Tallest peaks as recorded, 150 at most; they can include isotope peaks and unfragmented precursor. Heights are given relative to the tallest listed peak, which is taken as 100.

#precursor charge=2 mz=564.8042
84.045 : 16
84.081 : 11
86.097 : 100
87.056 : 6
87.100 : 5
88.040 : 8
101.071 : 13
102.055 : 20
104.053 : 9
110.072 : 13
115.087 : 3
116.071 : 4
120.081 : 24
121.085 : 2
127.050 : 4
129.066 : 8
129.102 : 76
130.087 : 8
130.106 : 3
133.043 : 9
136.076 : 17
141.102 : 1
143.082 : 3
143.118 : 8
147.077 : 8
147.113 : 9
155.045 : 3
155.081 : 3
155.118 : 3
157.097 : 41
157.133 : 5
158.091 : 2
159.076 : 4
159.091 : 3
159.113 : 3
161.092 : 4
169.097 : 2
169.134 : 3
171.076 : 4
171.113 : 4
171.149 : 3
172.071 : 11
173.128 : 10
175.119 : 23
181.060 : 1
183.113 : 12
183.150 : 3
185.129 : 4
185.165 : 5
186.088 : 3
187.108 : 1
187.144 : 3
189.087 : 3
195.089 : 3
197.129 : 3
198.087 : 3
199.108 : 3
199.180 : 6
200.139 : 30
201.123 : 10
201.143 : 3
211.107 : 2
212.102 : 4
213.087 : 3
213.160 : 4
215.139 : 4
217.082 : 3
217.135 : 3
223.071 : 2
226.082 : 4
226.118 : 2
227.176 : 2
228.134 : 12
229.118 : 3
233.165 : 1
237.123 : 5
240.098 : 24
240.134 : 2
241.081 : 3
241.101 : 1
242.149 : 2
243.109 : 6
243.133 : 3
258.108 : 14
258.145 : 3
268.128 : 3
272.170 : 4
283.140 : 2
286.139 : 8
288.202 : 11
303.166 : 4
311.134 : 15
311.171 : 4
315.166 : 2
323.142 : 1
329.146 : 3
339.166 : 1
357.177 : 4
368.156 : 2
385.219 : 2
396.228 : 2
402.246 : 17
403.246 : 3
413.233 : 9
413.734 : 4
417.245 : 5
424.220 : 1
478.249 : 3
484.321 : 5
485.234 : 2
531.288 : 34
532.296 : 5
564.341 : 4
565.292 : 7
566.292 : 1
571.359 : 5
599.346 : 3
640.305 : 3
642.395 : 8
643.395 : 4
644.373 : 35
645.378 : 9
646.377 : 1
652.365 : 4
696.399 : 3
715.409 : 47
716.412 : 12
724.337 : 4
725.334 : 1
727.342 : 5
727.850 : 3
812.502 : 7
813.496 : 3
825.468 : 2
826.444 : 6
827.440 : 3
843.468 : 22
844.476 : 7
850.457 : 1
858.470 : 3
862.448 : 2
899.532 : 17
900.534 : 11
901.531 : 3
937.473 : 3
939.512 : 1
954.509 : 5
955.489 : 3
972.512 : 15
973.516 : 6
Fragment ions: 175.119 (y1 +R) | 288.202 (y2 +I) | 402.246 (y3 +N) | 531.288 (y4 +E) | 644.373 (y5 +L) | 715.409 (y6 +A) | 843.468 (y7 +Q) | 972.512 (y8 +E) | 157.097 (b2 +GV) | 286.139 (b3 +E) | 485.234 (b5 +QA) | 158.091 (y1-NH3) | 385.219 (y3-NH3) | 826.444 (y7-NH3) | 413.233 (y7-H2O++) | 954.509 (y8-H2O) | 955.489 (y8-NH3) | 478.249 (y8-NH3++) | 268.128 (b3-H2O) | 129.102 (a2) | 258.145 (a3) | 157.133 (internal AL-CO) | 185.129 (internal AL) | 200.139 (internal NI-CO) | 201.123 (internal VE-CO) | 211.107 (internal VE-H2O) | 215.139 (internal LE-CO) | 228.134 (internal NI) | 229.118 (internal VE) | 240.098 (internal EQ-H2O) | 243.133 (internal LE) | 258.108 (internal EQ) | 311.134 (internal EQA-H2O) | 329.146 (internal EQA) | 339.166 (internal VEQ-H2O) | 357.177 (internal VEQ) | 84.045 (immonium E-H2O) | 86.097 (immonium L/I) | 87.056 (immonium N) | 101.071 (immonium Q) | 102.055 (immonium E) | 87.100 (immonium L/I isotope) | 130.106 (a2 isotope) | 201.143 (internal NI-CO isotope) | 241.101 (internal EQ-H2O isotope) | 403.246 (y3 isotope) | 413.734 (y7-H2O++ isotope) | 532.296 (y4 isotope) | 645.378 (y5 isotope) | 646.377 (y5 2nd isotope) | 716.412 (y6 isotope) | 827.440 (y7-NH3 isotope) | 844.476 (y7 isotope) | 973.516 (y8 isotope)
Best match: GVEQALENIR, probability 99%
Theoretical neutral mass: 1127.5935 Da
Explained intensity: 62%
Source protein: phosphopyruvate hydratase (GL50803_0011118, E2RTS6)
Protein's organism: Giardia intestinalis
Neutral mass: 1127.594 Da
Order taken from the database: G1-V2

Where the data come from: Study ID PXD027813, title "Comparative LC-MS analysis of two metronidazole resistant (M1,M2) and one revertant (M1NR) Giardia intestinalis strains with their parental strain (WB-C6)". Taxonomy: Giardia lamblia ATCC 50803. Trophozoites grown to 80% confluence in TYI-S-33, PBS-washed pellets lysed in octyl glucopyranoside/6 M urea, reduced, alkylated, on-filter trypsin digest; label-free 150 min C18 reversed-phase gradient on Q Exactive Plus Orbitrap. Sample details: material: trophozoite cells; medium: TYI-S-33; strain: WB-C6; genotype: parental, metronidazole sensitive. Protease for the digest: trypsin. Fragmentation by HCD; spectra measured on Q Exactive Plus.